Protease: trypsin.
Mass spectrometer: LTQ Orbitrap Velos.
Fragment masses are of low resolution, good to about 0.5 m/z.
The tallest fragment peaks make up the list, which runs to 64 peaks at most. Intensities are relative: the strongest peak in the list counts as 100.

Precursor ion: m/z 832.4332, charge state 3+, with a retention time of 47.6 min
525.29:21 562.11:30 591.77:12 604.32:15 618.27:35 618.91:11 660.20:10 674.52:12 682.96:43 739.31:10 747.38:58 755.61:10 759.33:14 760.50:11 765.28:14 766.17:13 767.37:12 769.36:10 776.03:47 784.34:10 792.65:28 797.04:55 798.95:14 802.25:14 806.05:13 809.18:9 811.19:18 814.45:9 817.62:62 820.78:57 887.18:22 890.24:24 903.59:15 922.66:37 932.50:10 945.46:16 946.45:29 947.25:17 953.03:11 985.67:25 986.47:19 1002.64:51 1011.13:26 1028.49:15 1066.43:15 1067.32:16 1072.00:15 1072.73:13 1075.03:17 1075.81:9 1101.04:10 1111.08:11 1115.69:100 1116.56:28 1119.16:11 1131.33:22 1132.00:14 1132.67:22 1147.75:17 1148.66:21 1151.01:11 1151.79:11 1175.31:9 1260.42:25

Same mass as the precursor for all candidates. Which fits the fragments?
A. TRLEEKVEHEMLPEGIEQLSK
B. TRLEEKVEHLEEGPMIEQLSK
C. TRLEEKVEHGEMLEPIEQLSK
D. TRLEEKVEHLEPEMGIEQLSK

The answer is B. Matched b and y ion counts: 14 for A, 19 for B, 13 for C and 15 for D.

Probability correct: 99%
Identified fragments: 562.11 b9 2+ | 604.32 y5 | 618.27 b10 2+ | 682.96 b11 2+ | 747.38 b12 2+ | 776.03 b13 2+ | 820.78 y14 2+ | 890.24 b15 2+ | 945.46 y8 | 946.45 b16 2+ | 1002.64 y9 | 1011.13 b17 2+ | 1075.03 b18 2+ | 1175.31 b20 2+